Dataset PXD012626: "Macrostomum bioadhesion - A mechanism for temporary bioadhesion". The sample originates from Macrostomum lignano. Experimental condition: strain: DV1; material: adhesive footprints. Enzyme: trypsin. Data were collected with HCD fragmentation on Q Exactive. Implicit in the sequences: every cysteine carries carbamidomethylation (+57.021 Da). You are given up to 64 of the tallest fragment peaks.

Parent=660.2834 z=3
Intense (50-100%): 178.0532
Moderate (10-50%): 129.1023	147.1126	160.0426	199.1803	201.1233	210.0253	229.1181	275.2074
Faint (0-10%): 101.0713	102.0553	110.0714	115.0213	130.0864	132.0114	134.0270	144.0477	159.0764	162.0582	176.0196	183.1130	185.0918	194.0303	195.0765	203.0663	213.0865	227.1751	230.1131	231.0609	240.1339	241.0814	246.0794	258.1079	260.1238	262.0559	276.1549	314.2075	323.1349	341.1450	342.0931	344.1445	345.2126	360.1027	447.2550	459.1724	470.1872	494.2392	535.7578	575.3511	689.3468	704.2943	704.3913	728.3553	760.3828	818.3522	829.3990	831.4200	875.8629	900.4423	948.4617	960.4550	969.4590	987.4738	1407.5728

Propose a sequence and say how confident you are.
1. VEDDLDDNDEDEKGDKK [0.99]

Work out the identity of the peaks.
imm E at 102.0553, y1-H2O at 129.1023, y1-NH3 at 130.0864, y1 at 147.1126, a2 at 201.1233, b2 at 229.1181, y2 at 275.2074, internal EDD-H2O at 342.0931, b3 at 344.1445, internal EDD at 360.1027, y4 at 447.2550, b4 at 459.1724, y5 at 575.3511, y12^2 at 704.2943, y6 at 704.3913, y14^2 at 818.3522, y15^2 at 875.8629, y8 at 948.4617, y12 at 1407.5728

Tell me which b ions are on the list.
b2, b3 and b4.

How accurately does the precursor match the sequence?
The calculated m/z comes out at 660.2835, for an error of -0.2 ppm.

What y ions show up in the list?
y1, y2, y4, y5, y6, y8, y12, y14 and y15.